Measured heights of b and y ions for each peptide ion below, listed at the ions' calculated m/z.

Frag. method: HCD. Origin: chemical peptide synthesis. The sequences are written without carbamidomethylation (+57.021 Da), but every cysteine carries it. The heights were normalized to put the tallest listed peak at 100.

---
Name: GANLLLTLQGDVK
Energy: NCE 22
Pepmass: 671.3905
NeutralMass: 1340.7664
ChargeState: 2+
mz_values: [129.066, 147.113, 243.109, 246.181, 356.193, 361.208, 418.230, 469.277, 546.288, 582.361, 607.361, 659.372, 683.409, 760.420, 796.493, 873.504, 924.551, 981.573, 986.588, 1096.600, 1099.672, 1195.668]
intensity_values: [1, 8, 25, 8, 41, 5, 23, 46, 23, 27, 4, 25, 9, 68, 6, 100, 4, 2, 51, 2, 6, 3]
label: ["b2", "y1", "b3", "y2", "b4", "y3", "y4", "b5", "y5", "b6", "y11^2+", "y6", "b7", "y7", "b8", "y8", "b9", "b10", "y9", "b11", "y10", "b12"]

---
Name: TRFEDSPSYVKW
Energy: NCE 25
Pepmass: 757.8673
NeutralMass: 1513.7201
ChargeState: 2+
mz_values: [205.097, 258.156, 333.192, 432.261, 460.709, 534.267, 542.241, 591.775, 595.324, 649.294, 655.822, 736.326, 779.409, 866.441, 920.411, 981.468, 1083.474, 1182.543, 1257.579, 1310.638]
intensity_values: [5, 2, 52, 9, 2, 5, 8, 9, 2, 33, 8, 11, 4, 17, 13, 2, 39, 100, 2, 7]
label: ["y1", "b2", "y2", "y3", "b8^2+", "b4", "b9^2+", "b10^2+", "y4", "b5", "b11^2+", "b6", "y6", "y7", "b8", "y8", "b9", "b10", "y10", "b11"]

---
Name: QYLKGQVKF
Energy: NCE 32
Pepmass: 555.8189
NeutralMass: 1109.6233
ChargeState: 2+
mz_values: [166.086, 292.129, 294.181, 405.213, 473.279, 578.330, 590.330, 706.425, 718.388, 817.457, 819.509]
intensity_values: [62, 39, 100, 27, 18, 66, 19, 59, 15, 29, 69]
label: ["y1", "b2", "y2", "b3", "b8^2+", "y5", "b5", "y6", "b6", "b7", "y7"]

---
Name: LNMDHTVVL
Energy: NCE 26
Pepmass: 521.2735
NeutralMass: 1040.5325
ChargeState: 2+
mz_values: [132.102, 228.134, 231.170, 406.192, 712.308, 811.377, 814.413, 910.445, 928.456]
intensity_values: [85, 22, 52, 10, 8, 100, 24, 81, 20]
label: ["y1", "b2", "y2", "b7^2+", "b6", "b7", "y7", "b8", "y8"]